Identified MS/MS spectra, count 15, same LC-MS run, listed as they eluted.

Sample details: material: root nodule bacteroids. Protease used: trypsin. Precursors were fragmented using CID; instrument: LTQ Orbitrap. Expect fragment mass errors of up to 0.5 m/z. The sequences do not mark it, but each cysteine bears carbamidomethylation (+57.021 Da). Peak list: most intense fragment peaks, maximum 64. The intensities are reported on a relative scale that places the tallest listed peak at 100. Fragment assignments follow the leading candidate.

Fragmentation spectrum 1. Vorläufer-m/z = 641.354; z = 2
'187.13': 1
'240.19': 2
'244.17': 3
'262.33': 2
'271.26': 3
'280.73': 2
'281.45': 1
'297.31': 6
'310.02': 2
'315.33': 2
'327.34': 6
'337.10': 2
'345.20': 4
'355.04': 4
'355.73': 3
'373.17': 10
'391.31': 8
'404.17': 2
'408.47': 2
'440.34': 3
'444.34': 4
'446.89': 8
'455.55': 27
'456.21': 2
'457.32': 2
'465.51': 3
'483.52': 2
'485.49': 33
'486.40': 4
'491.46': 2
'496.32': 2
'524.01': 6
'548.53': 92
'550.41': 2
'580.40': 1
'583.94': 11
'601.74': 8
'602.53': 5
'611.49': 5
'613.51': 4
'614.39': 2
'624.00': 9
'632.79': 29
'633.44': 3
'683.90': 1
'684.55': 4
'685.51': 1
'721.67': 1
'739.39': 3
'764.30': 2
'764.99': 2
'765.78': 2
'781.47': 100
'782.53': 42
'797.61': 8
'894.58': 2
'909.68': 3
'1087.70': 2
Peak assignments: 485.49 y5 | 613.51 y6 +K | 684.55 y7 +A | 781.47 y8 +P | 391.31 y8^2+ | 909.68 y9 +K | 455.55 y9^2+ | 548.53 y11^2+ +GE | 244.17 b3 +ADG | 373.17 b4 +E | 797.61 b8 | 894.58 b9 +P | 345.20 a4 | 632.79 p-18^2+ | 486.40 y5 isotope | 685.51 y7 isotope | 782.53 y8 isotope
Peptide matches:
#1 ADGEKPAKPAAAR, firm, 99%

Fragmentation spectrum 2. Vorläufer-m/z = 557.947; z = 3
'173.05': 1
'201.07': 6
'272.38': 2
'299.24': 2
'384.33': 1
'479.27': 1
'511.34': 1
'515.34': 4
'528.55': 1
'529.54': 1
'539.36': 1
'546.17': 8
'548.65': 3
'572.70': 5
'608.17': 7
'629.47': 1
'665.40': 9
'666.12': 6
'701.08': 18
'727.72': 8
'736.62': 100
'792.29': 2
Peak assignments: 572.70 y11^2+ | 608.17 y12^2+ +A | 665.40 y13^2+ +D | 701.08 y14^2+ +A | 736.62 y15^2+ +A | 201.07 b2 +AE | 727.72 y15-18^2+ | 792.29 y16-18^2+
Peptide matches:
#1 AEAADAGEGEEAAPKKK, good, 90%

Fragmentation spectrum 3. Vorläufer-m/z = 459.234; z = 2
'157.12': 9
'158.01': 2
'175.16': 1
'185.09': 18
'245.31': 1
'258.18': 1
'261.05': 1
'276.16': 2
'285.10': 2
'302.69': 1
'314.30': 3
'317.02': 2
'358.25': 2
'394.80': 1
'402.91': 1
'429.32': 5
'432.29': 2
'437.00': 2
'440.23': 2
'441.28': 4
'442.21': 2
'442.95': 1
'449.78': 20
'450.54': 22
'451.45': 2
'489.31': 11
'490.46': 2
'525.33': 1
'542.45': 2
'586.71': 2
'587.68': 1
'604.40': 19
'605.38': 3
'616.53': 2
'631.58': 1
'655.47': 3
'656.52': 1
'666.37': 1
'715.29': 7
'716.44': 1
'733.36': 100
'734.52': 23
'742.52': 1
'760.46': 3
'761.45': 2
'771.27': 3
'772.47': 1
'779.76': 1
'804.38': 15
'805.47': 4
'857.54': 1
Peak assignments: 276.16 y2 +EK | 489.31 y5 +GGV | 604.40 y6 +D | 733.36 y7 +E | 804.38 y8 +A | 185.09 b2 +LA | 314.30 b3 +E | 429.32 b4 +D | 771.27 b8 | 715.29 y7-18 | 157.12 a2 | 450.54 p-18^2+ | 490.46 y5 isotope | 605.38 y6 isotope | 734.52 y7 isotope | 805.47 y8 isotope
Peptide matches:
#1 LAEDGGVEK, firm, 99%

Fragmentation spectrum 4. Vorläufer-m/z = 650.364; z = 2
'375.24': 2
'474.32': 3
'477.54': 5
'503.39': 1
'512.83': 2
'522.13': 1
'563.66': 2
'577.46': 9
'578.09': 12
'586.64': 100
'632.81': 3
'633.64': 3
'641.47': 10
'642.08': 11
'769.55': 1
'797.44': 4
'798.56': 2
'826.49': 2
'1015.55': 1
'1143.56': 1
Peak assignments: 503.39 y4 | 826.49 y7 +PPE | 474.32 b4 | 797.44 b7 +PPE | 477.54 b8^2+ +R | 577.46 b10^2+ +AE | 375.24 a3 | 641.47 p-18^2+ | 798.56 b7 isotope
Peptide matches:
#1 RVFAPPERAEK, firm, 99%

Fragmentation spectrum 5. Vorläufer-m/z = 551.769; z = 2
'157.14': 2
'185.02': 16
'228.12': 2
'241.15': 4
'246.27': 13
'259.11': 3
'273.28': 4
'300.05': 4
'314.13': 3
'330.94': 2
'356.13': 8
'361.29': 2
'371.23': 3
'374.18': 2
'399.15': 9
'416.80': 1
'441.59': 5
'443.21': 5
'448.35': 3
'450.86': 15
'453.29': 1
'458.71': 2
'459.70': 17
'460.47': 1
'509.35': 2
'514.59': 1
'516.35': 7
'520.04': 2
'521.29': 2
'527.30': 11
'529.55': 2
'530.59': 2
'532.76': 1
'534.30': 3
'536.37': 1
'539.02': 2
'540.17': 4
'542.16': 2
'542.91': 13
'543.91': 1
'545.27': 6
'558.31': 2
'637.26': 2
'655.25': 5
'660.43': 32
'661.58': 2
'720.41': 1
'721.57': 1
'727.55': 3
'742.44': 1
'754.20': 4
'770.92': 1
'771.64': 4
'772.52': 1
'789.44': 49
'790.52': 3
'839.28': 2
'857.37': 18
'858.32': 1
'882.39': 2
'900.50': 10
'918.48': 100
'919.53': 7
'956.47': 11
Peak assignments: 246.27 y2 +VK | 361.29 y3 +D | 448.35 y4 +S | 545.27 y5 +P | 273.28 y5^2+ | 660.43 y6 +D | 330.94 y6^2+ | 789.44 y7 +E | 918.48 y8 +E | 459.70 y8^2+ | 516.35 y9^2+ +L | 185.02 b2 +AL | 314.13 b3 +E | 443.21 b4 +E | 558.31 b5 +D | 655.25 b6 +P | 857.37 b8 +SD | 956.47 b9 +V | 527.30 y5-18 | 900.50 y8-18 | 450.86 y8-18^2+ | 540.17 b5-18 | 637.26 b6-18 | 542.91 p-18^2+ | 661.58 y6 isotope | 790.52 y7 isotope | 858.32 b8 isotope | 919.53 y8 isotope
Peptide matches:
#1 ALEEDPSDVK, firm, 99%

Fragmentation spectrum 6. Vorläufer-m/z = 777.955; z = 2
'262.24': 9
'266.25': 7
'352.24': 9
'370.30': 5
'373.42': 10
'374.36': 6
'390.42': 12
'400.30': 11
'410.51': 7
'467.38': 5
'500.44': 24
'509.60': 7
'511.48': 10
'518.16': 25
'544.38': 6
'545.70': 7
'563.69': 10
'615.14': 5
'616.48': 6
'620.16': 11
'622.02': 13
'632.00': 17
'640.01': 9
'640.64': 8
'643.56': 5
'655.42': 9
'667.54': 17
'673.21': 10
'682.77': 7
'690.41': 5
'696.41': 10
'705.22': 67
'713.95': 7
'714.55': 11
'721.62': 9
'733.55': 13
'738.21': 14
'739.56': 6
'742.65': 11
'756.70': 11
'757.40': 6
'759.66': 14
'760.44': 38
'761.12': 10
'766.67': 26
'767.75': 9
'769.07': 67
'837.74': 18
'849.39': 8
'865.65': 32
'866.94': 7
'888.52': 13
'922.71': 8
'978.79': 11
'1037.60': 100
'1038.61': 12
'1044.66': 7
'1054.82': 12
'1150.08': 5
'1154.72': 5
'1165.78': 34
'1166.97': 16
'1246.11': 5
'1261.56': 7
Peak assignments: 390.42 y3 +NEK | 518.16 y4 +K | 690.41 y6 +GD | 888.52 y8 +VV | 1044.66 y10 +GV | 643.56 y12^2+ +LQ | 511.48 b4 | 667.54 b6 +GV | 766.67 b7 +V | 865.65 b8 +V | 922.71 b9 +G | 1037.60 b10 +D | 1165.78 b11 +K | 640.64 b12^2+ +N | 705.22 b13^2+ +E | 500.44 y4-18 | 616.48 y5-17 | 1154.72 y11-18 | 769.07 p-18^2+ | 767.75 b7 isotope | 1038.61 b10 isotope | 1166.97 b11 isotope
Peptide matches:
#1 RILQGVVVGDKNEK, firm, 99%

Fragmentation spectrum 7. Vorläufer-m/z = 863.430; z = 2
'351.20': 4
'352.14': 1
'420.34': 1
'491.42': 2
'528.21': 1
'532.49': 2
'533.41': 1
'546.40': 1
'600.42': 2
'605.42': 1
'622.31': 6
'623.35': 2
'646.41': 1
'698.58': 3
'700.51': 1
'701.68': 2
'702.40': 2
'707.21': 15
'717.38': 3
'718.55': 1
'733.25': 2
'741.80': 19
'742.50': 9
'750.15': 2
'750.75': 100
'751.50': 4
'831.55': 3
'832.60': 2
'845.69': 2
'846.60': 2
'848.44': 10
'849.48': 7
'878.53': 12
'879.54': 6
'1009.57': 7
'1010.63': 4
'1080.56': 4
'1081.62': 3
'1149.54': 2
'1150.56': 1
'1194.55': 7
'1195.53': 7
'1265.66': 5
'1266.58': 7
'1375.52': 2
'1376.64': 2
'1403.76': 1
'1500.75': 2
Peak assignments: 351.20 y3 +FGK | 878.53 y8 | 1009.57 y9 +M | 1080.56 y10 +A | 1194.55 y11 +N | 1265.66 y12 +A | 750.75 y14^2+ +PH | 717.38 b7 | 848.44 b8 +M | 831.55 b8-17 | 741.80 y14-18^2+ or y14-17^2+ | 352.14 y3 isotope | 718.55 b7 isotope | 832.60 b8-17 isotope | 849.48 b8 isotope | 879.54 y8 isotope | 1010.63 y9 isotope | 1081.62 y10 isotope
Peptide matches:
#1 LLPHANAMPNNSDFGK, firm, 99%

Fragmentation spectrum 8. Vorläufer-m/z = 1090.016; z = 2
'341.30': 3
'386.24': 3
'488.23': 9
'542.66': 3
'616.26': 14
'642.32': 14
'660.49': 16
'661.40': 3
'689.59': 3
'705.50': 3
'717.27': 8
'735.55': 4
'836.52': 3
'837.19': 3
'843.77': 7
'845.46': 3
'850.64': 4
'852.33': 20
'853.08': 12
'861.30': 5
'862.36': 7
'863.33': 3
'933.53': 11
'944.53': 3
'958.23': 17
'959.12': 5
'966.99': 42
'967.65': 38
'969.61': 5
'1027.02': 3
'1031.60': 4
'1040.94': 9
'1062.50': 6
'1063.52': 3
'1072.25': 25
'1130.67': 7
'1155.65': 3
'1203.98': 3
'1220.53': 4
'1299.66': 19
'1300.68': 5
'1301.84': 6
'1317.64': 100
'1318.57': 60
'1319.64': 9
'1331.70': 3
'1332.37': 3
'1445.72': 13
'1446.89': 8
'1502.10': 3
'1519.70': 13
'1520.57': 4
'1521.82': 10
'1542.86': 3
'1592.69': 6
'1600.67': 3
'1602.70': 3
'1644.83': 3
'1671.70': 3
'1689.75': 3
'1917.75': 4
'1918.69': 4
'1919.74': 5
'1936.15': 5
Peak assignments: 660.49 y6 | 933.53 y9 +TGD | 1062.50 y10 +E | 1220.53 y12 +GT | 1317.64 y13 +P | 1445.72 y14 +K | 1592.69 y15 +F | 966.99 y18^2+ +PDQ | 1040.94 y19^2+ +F | 862.36 b7 | 1519.70 b14 | 1936.15 b18 | 642.32 y6-18 | 1299.66 y13-18 | 958.23 y18-18^2+ | 717.27 b6-17 | 845.46 b7-17 | 1917.75 b18-18 | 661.40 y6 isotope | 863.33 b7 isotope | 1063.52 y10 isotope | 1318.57 y13 isotope | 1446.89 y14 isotope | 1520.57 b14 isotope | 1918.69 b18-18 isotope
Peptide matches:
#1 VFPDQFKPGTETGDEEASPK, firm, 99%

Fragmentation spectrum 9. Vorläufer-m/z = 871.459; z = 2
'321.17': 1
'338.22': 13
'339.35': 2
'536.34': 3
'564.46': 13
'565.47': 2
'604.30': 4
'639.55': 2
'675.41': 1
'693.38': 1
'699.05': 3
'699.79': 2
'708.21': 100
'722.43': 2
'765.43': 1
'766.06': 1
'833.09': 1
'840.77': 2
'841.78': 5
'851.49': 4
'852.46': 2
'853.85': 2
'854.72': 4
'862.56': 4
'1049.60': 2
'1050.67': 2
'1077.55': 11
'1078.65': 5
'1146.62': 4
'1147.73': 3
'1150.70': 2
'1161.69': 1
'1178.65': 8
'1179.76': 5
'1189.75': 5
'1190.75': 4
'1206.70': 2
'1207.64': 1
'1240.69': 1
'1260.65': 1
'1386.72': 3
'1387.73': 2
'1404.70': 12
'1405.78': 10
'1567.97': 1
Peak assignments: 338.22 y2 +YR | 564.46 y4 +PE | 693.38 y5 +E | 1206.70 y9 | 604.30 y9^2+ | 639.55 y10^2+ +A | 708.21 y11^2+ +H | 536.34 b5 | 1049.60 b9 | 1178.65 b10 +E | 1404.70 b12 +PE | 1189.75 y9-17 | 699.05 y11-18^2+ | 1161.69 b10-17 | 1386.72 b12-18 | 862.56 p-18^2+ | 565.47 y4 isotope | 1050.67 b9 isotope | 1179.76 b10 isotope | 1190.75 y9-17 isotope | 1207.64 y9 isotope | 1405.78 b12 isotope
Peptide matches:
#1 VLDHAPLFREPEYR, firm, 99%

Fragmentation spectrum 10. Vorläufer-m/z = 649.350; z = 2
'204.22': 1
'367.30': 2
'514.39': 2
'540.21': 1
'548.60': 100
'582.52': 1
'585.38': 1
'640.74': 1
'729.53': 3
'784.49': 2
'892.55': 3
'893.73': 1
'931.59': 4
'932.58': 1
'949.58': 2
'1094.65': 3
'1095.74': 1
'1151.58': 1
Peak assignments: 204.22 y2 +GK | 367.30 y3 +Y | 514.39 y4 +F | 548.60 y9^2+ | 784.49 b7 | 931.59 b8 +F | 1094.65 b9 +Y | 932.58 b8 isotope
Peptide matches:
#1 SDLRQIAFYGK, firm, 99%

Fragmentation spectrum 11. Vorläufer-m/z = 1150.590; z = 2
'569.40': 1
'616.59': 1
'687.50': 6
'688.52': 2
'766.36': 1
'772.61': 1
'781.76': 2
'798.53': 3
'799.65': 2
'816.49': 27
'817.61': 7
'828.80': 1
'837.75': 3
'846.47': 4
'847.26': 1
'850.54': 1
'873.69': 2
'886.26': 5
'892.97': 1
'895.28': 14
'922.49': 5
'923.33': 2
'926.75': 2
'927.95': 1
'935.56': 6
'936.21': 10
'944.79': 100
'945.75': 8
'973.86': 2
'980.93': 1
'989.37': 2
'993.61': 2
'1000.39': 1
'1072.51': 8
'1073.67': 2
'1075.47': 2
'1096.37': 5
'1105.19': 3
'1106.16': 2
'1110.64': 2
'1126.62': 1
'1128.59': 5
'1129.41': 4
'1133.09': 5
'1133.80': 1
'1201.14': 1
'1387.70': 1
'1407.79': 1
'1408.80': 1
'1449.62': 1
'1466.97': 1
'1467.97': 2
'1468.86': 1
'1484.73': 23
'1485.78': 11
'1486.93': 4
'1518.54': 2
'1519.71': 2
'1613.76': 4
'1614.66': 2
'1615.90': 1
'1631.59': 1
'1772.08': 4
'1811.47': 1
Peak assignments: 687.50 y7 | 816.49 y8 +E | 1075.47 y11 +SGD | 846.47 y16^2+ | 895.28 y17^2+ +P | 944.79 y18^2+ +V | 1484.73 b14 | 1613.76 b15 +E | 798.53 y8-18 | 1128.59 y12-18 | 935.56 y18-18^2+ | 688.52 y7 isotope | 799.65 y8-18 isotope | 817.61 y8 isotope | 1129.41 y12-18 isotope | 1485.78 b14 isotope | 1614.66 b15 isotope
Peptide matches:
#1 ALLDVPRQCTASGDEALGTAVR, good, 90%

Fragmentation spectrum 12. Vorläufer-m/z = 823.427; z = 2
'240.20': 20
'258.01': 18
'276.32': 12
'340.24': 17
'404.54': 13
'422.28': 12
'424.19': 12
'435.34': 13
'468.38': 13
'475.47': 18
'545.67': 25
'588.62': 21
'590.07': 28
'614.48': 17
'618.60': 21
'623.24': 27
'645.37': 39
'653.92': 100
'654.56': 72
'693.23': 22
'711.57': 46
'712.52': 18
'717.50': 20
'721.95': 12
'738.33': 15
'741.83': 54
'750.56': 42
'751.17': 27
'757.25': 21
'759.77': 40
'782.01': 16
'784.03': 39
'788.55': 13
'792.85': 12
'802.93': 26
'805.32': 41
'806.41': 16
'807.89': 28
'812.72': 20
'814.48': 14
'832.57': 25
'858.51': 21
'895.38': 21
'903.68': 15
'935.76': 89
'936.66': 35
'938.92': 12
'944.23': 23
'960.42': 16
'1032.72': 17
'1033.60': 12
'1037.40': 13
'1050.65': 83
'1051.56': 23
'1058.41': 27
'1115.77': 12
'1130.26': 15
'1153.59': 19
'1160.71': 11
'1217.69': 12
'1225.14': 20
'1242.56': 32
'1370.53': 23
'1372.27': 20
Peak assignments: 276.32 y2 +EK | 475.47 y4 +AK | 588.62 y5 +L | 717.50 y6 +E | 788.55 y7 +A | 935.76 y8 +F | 1050.65 y9 +D | 590.07 y10^2+ +K | 618.60 y11^2+ +G | 653.92 y12^2+ +A | 340.24 b3 +[-17.0265]-QLD | 858.51 b8 | 1058.41 b10 +AE | 1242.56 b12 +LA | 1370.53 b13 +K | 750.56 b14^2+ +E | 1160.71 y10-18 | 1217.69 y11-18 | 693.23 b7-18 | 1153.59 b11-18 | 468.38 b5 or y8^2+ | 711.57 y13^2+ or b7 | 814.48 p-18^2+ | 936.66 y8 isotope | 1051.56 y9 isotope
Peptide matches:
#1 [-17.0265]-QLDAGKDFAELAKEK, firm, 99%

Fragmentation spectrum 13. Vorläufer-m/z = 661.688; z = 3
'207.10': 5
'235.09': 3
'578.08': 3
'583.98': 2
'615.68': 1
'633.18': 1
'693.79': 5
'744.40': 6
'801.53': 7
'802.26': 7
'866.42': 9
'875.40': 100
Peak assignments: 693.79 y14^2+ | 744.40 y15^2+ +T | 801.53 y16^2+ +D | 875.40 y17^2+ +F | 583.98 y17^3+ | 235.09 b2 +SF | 207.10 a2 | 866.42 y17-17^2+ or y17-18^2+
Peptide matches:
#1 SFFDTGVSLVTDKPVSGVK, good, 90%

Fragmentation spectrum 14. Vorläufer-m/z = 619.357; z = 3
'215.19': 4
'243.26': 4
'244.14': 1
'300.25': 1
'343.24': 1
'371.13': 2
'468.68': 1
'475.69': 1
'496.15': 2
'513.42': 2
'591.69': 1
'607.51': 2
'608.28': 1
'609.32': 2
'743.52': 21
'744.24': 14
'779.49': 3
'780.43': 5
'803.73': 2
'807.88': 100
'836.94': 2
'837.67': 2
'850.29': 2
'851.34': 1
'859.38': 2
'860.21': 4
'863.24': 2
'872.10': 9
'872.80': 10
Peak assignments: 743.52 y14^2+ | 496.15 y14^3+ | 807.88 y16^2+ +GA | 872.10 y17^2+ +E | 243.26 b2 +IE | 863.24 y17-18^2+ | 215.19 a2
Peptide matches:
#1 IEGAPEGTKGISLFIVPK, good, 90%

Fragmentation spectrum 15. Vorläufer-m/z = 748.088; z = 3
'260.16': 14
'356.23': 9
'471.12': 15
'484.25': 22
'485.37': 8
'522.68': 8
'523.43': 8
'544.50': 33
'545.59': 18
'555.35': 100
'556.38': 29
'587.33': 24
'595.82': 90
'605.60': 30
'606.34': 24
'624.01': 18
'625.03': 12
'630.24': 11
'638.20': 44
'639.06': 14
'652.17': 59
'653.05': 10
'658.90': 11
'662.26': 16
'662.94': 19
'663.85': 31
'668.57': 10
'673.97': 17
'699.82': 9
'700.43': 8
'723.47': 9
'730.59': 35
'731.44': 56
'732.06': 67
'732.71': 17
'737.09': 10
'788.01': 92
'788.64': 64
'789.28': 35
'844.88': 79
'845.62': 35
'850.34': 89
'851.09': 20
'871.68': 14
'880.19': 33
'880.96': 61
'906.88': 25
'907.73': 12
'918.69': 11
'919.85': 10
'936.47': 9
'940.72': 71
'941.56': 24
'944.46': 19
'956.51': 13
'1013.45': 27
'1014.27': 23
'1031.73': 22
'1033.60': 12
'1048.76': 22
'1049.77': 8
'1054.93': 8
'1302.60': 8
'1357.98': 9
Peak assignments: 544.50 y5 | 730.59 y7 +AD | 940.72 y9 +PI | 471.12 y9^2+ | 605.60 y11^2+ +RL | 662.94 y12^2+ +D | 731.44 y13^2+ +H | 788.01 y14^2+ +L | 844.88 y15^2+ +I | 880.19 y16^2+ +A | 944.46 y17^2+ +Q | 356.23 b3 +[-17.0265]-QLM | 484.25 b4 +Q | 555.35 b5 +A | 668.57 b6 +I | 918.69 b8 +LH | 1033.60 b9 +D | 652.17 b11^2+ +RL | 700.43 b12^2+ +P | 850.34 b15^2+ +IAD | 906.88 b16^2+ +I | 956.51 b17^2+ +V | 1013.45 b18^2+ +N | 1048.76 b19^2+ +A | 485.37 b4 isotope | 556.38 b5 isotope | 941.56 y9 isotope
Peptide matches:
#1 [-17.0265]-QLMQAILHDRLPIADIVNAK, firm, 99%